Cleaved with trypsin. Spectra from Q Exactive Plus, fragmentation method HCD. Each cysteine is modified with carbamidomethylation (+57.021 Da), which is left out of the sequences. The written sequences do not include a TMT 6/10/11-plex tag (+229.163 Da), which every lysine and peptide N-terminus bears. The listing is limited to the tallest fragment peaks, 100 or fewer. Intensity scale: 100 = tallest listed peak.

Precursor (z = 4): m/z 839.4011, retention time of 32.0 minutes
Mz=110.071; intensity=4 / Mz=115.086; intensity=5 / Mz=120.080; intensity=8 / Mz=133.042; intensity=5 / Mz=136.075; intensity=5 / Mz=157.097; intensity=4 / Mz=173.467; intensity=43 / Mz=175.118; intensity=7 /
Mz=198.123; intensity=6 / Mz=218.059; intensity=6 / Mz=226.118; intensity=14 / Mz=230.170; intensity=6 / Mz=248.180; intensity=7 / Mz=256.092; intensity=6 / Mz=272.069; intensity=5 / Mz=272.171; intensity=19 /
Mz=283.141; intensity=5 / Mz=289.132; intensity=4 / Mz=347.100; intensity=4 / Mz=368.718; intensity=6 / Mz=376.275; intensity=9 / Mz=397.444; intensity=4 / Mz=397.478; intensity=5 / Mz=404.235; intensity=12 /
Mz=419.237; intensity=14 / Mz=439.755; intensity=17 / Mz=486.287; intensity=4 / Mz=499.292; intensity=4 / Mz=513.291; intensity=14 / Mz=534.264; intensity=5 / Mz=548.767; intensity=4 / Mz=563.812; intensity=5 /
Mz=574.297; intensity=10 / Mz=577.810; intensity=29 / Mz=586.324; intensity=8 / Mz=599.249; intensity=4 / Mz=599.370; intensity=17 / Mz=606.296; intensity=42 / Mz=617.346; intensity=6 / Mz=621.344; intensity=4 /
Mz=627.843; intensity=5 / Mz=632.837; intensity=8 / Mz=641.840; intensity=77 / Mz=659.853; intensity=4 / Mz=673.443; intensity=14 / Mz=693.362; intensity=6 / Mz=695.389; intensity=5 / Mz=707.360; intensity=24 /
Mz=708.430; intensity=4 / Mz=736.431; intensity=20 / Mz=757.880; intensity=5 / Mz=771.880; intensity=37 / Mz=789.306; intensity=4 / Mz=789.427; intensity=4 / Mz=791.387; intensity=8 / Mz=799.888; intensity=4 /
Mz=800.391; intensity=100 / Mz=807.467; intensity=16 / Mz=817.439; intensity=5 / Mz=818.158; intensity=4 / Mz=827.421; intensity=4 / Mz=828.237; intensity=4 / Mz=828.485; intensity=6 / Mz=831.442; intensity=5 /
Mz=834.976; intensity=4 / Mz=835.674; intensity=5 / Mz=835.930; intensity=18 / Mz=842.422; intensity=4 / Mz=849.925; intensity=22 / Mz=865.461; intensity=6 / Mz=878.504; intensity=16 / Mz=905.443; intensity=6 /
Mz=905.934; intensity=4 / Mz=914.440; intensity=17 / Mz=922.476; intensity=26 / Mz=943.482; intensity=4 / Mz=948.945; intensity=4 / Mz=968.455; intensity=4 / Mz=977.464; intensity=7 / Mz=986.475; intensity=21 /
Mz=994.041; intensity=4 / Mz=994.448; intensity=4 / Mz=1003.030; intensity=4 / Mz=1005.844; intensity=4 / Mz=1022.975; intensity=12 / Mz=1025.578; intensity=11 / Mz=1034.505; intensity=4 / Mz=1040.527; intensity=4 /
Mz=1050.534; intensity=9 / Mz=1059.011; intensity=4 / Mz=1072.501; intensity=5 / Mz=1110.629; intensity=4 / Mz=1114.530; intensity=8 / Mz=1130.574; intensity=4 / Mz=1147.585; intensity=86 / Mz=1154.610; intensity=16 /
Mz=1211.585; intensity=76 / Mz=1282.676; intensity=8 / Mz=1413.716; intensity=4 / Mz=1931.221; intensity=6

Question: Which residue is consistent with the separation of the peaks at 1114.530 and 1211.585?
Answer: A residue mass of 97.053, that of proline (P), matches the observed gap of 97.055.

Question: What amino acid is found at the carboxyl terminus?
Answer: It is arginine (R).

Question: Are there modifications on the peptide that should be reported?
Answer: Yes; oxidation on M23.

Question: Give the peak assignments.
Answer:
imm(H) 110.071
imm(F) 120.080
imm(C(cam)) 133.042
imm(Y) 136.075
internal GV 157.097
y1 175.118
internal PQ-CO 198.123
internal CG 218.059
internal PQ 226.118
cleaved tag 230.170
y2 272.171
internal PQG 283.141
internal ECG 347.100
b5²⁺ 368.718
b6²⁺ 404.235
y3 419.237
b7²⁺ 439.755
b3 486.287
b8²⁺ 513.291
y9-H2O²⁺ 548.767
y10-CH4SO²⁺ 574.297
b9²⁺ 577.810
b4 599.370
y10²⁺ 606.296
b10-H2O²⁺ 632.837
b10²⁺ 641.840
y5 695.389
b11²⁺ 707.360
a5 708.430
b5 736.431
b12²⁺ 771.880
b13-H2O²⁺ 791.387
b13²⁺ 800.391
b6 807.467
y6 842.422
b14²⁺ 849.925
y7-CH4SO 865.461
b7 878.504
b15-H2O²⁺ 905.443
b15-NH3²⁺ 905.934
b15²⁺ 914.440
y8-CH4SO 922.476
y8-H2O 968.455
y8 986.475
b17²⁺ 1022.975
b8 1025.578
y9-CH4SO 1050.534
b18²⁺ 1072.501
y9 1114.530
y10-CH4SO 1147.585
b9 1154.610
y10 1211.585
b10 1282.676
b11 1413.716

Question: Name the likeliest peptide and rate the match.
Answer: ANALHAAFEQMEGVECGVPQGSM(ox)YLFPR
Reliability: secure, 99%